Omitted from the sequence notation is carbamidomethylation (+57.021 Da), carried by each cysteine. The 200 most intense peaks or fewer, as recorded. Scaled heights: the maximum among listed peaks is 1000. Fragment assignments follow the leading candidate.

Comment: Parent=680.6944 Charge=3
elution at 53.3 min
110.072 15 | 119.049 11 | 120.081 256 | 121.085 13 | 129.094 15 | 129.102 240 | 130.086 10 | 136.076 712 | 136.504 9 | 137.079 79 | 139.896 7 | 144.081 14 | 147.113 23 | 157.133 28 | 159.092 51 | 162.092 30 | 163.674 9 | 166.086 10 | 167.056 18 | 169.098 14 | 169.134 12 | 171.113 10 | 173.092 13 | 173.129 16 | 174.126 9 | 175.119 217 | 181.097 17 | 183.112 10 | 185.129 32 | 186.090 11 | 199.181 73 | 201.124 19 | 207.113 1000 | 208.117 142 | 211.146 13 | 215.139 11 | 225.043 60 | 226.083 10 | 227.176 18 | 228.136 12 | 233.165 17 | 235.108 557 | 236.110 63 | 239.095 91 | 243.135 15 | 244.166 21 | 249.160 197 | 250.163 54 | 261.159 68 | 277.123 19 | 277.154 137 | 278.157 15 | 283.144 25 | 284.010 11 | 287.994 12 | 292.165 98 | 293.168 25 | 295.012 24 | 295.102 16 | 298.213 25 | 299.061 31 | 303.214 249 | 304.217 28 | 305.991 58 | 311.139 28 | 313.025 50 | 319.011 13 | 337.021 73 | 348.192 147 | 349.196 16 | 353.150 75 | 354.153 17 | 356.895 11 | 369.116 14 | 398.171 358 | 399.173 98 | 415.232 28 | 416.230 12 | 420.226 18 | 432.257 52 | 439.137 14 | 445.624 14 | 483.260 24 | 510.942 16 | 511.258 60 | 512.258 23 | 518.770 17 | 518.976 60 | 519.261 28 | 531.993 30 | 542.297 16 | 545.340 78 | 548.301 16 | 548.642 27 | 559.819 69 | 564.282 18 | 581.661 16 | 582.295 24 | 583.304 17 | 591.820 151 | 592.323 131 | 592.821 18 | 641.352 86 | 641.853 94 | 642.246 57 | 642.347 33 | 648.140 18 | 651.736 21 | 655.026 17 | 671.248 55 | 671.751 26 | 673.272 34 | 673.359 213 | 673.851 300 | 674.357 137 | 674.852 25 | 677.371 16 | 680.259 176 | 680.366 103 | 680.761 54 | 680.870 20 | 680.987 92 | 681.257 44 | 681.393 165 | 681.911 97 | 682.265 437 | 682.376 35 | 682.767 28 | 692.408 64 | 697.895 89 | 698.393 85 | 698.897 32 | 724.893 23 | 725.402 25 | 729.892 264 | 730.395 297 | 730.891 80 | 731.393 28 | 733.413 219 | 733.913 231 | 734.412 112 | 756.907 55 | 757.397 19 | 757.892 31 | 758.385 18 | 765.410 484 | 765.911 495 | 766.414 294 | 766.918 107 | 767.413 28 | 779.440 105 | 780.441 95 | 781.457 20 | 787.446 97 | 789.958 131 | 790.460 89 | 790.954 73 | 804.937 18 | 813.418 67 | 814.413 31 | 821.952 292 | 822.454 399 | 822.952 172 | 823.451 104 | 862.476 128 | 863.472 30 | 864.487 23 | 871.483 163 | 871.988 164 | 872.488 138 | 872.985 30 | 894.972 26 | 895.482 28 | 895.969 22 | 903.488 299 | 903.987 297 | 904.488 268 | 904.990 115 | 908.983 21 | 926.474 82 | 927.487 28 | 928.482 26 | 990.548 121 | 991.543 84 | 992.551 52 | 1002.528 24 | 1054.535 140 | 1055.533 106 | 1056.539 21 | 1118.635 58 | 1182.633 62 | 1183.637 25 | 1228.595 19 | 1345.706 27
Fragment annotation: immonium F = 120.081, immonium F+i = 121.085, immonium Y = 136.076, immonium Y+i = 137.079, LA-CO internal = 157.133, y1 = 175.119, LA internal = 185.129, a2 = 207.113, a2+i = 208.117, LE-CO internal = 215.139, FL-CO internal = 233.165, b2 = 235.108, b2+i = 236.110, LE internal = 243.135, YL-CO internal = 249.160, YL-CO internal+i = 250.163, FL internal = 261.159, YL internal = 277.154, YL internal+i = 278.157, FY-CO internal = 283.144, YK internal = 292.165, YK internal+i = 293.168, LAL internal = 298.213, y2 = 303.214, y2+i = 304.217, FY internal = 311.139, YLA internal = 348.192, YLA internal+i = 349.196, b3 = 398.171, b3+i = 399.173, y3-NH3 = 415.232, YKQ internal = 420.226, y3 = 432.257, a4 = 483.260, b4 = 511.258, b4+i = 512.258, y8-H2O(2+) = 518.770, y8-NH3(2+) = 519.261, y4 = 545.340, y13(3+) = 548.301, y9-CH4SO(2+) = 559.819, b5-H2O = 564.282, b5 = 582.295, b5+i = 583.304, y9(2+) = 591.820, y9(2+)+i = 592.323, y9(2+)+2i = 592.821, y10-CH4SO(2+) = 641.352, y10-CH4SO(2+)+i = 641.853, y10(2+) = 673.359, b6-H2O = 677.371, y5 = 692.408, y11-CH4SO(2+) = 697.895, y11-CH4SO(2+)+i = 698.393, y11-CH4SO(2+)+2i = 698.897, y11(2+) = 729.892, y11(2+)+i = 730.395, y11(2+)+2i = 730.891, y11(2+)+3i = 731.393, y12-CH4SO(2+) = 733.413, y12-CH4SO(2+)+i = 733.913, y12-CH4SO(2+)+2i = 734.412, y12-NH3(2+) = 756.907, y12(2+) = 765.410, y12(2+)+i = 765.911, y12(2+)+2i = 766.414, y12(2+)+3i = 766.918, y6 = 779.440, y6+i = 780.441, y13-CH4SO(2+) = 789.958, y13-CH4SO(2+)+i = 790.460, y13(2+) = 821.952, y13(2+)+i = 822.454, y13(2+)+2i = 822.952, y13(2+)+3i = 823.451, y7-CH4SO = 862.476, y7-CH4SO+i = 863.472, y14-CH4SO(2+) = 871.483, y14-CH4SO(2+)+i = 871.988, y14-CH4SO(2+)+2i = 872.488, y14-CH4SO(2+)+3i = 872.985, y14-NH3(2+) = 894.972, y14-NH3(2+)+i = 895.482, y14(2+) = 903.488, y14(2+)+i = 903.987, y14(2+)+2i = 904.488, y14(2+)+3i = 904.990, y7 = 926.474, y8 = 1054.535, y8+i = 1055.533, y8+2i = 1056.539, y9-CH4SO = 1118.635, y9 = 1182.633, y9+i = 1183.637, y10 = 1345.706
Peptide: SFYLALYKQM[+15.9949]SFLEKR
Confidence: 0.99
Theoretical neutral mass: 2039.0550 Da
Error: +3.1 ppm
Bonds covered: 14 of 15
Precursor neutral mass: 2039.061 Da
Residues whose order the peaks leave open: S1-F2

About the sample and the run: Taxon: Homo sapiens. The proteins had been digested by trypsin. Fragmentation method: HCD.